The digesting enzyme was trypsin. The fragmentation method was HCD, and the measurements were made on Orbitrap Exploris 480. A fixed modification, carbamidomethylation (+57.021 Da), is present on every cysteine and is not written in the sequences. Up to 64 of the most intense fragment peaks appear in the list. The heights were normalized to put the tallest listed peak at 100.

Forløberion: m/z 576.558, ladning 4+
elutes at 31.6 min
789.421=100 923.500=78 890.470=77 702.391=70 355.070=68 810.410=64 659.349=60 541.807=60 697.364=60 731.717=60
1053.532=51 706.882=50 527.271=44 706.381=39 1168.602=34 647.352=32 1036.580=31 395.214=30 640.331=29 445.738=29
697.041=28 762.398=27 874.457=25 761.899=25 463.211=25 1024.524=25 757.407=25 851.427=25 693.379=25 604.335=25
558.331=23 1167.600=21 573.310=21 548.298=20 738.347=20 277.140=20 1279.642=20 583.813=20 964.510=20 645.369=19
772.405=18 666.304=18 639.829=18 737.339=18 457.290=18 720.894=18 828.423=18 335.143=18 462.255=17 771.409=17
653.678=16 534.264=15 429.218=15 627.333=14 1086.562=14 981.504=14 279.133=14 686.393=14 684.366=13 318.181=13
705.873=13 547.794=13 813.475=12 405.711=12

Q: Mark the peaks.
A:
ion	m/z
y4	457.290
y5	558.331
y6	645.369
y7	702.391
y8	789.421
y8²⁺	395.214
y9	890.470
y9²⁺	445.738
y10	1053.532
y10²⁺	527.271
y11²⁺	583.813
y14²⁺	757.407
y18³⁺	659.349
y19³⁺	697.041
y8-H2O	771.409
b7-H2O	772.405

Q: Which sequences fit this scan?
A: DVLPDHLAYILYTSGSTGRPK (0.99)

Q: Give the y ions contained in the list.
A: y4, y5, y6, y7, y8, y9, y10, y11, y14, y18 and y19.

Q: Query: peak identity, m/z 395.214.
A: m/z 395.214 = y8²⁺; the last 8 residues (SGSTGRPK), charge 2+.

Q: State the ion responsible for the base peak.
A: The ion y8 gives the peak at m/z 789.421; it corresponds to the last 8 residues (SGSTGRPK), charge 1+.

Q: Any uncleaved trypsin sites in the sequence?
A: No site was missed.